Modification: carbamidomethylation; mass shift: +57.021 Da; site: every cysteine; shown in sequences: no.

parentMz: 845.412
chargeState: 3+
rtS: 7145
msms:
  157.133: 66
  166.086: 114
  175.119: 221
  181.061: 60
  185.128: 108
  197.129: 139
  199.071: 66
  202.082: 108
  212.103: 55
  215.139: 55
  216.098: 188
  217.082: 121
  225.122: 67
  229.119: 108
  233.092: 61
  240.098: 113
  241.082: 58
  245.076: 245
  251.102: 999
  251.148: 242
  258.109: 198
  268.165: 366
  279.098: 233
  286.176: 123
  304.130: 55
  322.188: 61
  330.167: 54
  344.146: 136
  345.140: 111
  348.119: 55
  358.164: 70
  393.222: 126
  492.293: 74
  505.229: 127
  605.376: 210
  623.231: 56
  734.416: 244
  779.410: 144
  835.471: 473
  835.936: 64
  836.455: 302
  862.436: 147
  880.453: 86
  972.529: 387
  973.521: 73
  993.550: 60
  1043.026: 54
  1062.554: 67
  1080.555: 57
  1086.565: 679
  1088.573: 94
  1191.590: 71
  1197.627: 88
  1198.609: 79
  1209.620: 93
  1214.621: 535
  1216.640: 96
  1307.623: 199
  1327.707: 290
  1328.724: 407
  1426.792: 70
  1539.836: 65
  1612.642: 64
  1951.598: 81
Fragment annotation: y1+ 175.119, internal SQ 216.098, internal DE-CO 217.082, internal ID 229.119, internal QE-H2O 240.098, internal DE 245.076, a2+ 251.102, internal QE 258.109, b2+ 279.098, internal DEV 344.146, internal SQE 345.140, b3-H2O+ 348.119, internal IDE 358.164, y3+ 393.222, y4+ 492.293, y5+ 605.376, b5+ 623.231, y6+ 734.416, y7+ 835.471, y14++ 835.936, y8+ 972.529, y9+ 1086.565, y10+ 1214.621, y11+ 1327.707, y12+ 1426.792
Peptide call: DYSQEQIDEVLQNHTEIVFAR [very high, 99%]
Mods: none
Chemical formula: C110H168N30O39
Matched intensity: 58%
Bonds covered: 14 of 20
Neutral mass: 2533.214 Da
Stretches of unproven order: D1-Y2, S3-E5, Q6-I7, D8-E9, F19-A20

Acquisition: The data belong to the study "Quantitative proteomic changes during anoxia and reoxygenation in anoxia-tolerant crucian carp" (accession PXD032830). Conditions of this sample: organism: Carassius carassius. Cleavage enzyme: trypsin. Acquired on Q Exactive.